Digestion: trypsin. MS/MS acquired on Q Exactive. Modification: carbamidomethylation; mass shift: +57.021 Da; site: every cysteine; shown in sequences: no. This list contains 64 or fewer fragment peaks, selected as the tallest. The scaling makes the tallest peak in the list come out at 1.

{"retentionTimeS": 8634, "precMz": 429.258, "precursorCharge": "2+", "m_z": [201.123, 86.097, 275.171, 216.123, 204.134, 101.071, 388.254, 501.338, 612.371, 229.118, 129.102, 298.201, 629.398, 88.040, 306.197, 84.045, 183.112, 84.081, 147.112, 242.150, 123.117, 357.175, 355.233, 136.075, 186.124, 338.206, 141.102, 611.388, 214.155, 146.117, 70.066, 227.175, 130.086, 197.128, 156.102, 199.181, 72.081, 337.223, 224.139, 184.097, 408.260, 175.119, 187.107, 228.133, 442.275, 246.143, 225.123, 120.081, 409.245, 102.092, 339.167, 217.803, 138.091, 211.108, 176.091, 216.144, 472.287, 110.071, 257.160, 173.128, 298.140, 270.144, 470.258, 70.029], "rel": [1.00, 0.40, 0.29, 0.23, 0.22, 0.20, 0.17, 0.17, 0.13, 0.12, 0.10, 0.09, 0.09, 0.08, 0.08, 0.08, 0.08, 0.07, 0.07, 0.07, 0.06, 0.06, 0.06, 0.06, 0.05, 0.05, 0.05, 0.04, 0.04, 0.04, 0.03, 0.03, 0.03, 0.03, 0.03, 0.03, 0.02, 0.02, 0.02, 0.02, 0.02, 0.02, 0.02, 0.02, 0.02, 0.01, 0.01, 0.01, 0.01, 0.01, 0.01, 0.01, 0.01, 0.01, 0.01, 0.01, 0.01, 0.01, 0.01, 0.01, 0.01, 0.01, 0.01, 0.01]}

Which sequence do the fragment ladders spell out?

The precursor ion (m/z 429.258, charge 2+) has a neutral mass of 856.501 Da.

The y-ion series, read from the C-terminus, with a start of 19.018 (water plus a proton):
y1 147.112: +128.094 = K
y2 204.134: +57.022 = G
y3 275.171: +71.037 = A
y4 388.254: +113.083 = L/I
y5 501.338: +113.084 = L/I
y6 629.398: +128.060 = Q
From the final y ion to the whole peptide (MH+): 228.11 = a gap that may be D + L/I, or E + V, or M + P (this step gives no order)

The b ions, taken from the N-terminus, build up from a proton (1.007):
b2 229.118: +228.111 = a gap that may be D + L/I, or E + V, or M + P (this step gives no order)
b3 357.175: +128.057 = Q
b4 470.258: +113.083 = L/I

That gives (228.111 Da)QLLAGK; these steps do not settle the rest. Each L may be isoleucine.

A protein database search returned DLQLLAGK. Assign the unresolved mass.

228.111: DL, 228.111 by calculation
The whole peptide comes to 856.502 Da, against 856.501 measured.

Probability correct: 99%
Annotated peaks:
84.045,imm Q-NH3
84.081,imm K-NH3
86.097,imm L/I
88.040,a1
101.071,imm Q
129.102,y1-H2O
130.086,y1-NH3
147.112,y1
186.124,y2-H2O
187.107,y2-NH3
199.181,int. LL-CO
201.123,a2
204.134,y2
211.108,b2-H2O
214.155,int. LQ-CO
227.175,int. LL
229.118,b2
242.150,int. LQ
257.160,y3-H2O
275.171,y3
339.167,b3-H2O
355.233,int. LQL
357.175,b3
388.254,y4
470.258,b4
501.338,y5
612.371,y6-NH3
629.398,y6